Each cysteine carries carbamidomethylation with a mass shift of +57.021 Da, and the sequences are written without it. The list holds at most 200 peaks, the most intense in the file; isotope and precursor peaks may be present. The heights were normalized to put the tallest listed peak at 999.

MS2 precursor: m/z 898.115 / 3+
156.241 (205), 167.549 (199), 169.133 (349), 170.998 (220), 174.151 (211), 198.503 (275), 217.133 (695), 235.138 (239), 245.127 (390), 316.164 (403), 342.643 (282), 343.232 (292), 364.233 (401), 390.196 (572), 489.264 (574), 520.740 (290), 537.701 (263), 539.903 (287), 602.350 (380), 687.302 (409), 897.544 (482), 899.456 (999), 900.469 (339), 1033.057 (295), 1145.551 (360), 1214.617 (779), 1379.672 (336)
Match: YDTIHGVLPFAVSFDEEGIIVNEK (90%)
Modifications: none
Explained intensity: 36%
Bond coverage: 7 of 23
Protein: Glyceraldehyde-3-phosphate dehydrogenase, type I (Fjoh_0228, A5FNG0)
Protein's organism: Flavobacterium johnsoniae
Order not shown by the fragments: Y1-G6, V7-A11, S13-F14, D15-I19, N22-K24
Fragment matches:
- b11, 1214.617
- y4, 489.264
- y3, 390.196
- b6, 687.302
- int PFA, 316.164
- y5, 602.350
- y10, 1145.551
- y12, 1379.672

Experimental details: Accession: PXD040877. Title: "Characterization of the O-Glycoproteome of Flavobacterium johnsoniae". In terms of species, the sample is from Flavobacterium johnsoniae UW101. Experimental condition: strain: UW101; material: soluble fraction; extract: SDS-PAGE gel bands, trypsin digest. The protease used was trypsin. The peptides were measured on Orbitrap Fusion Lumos.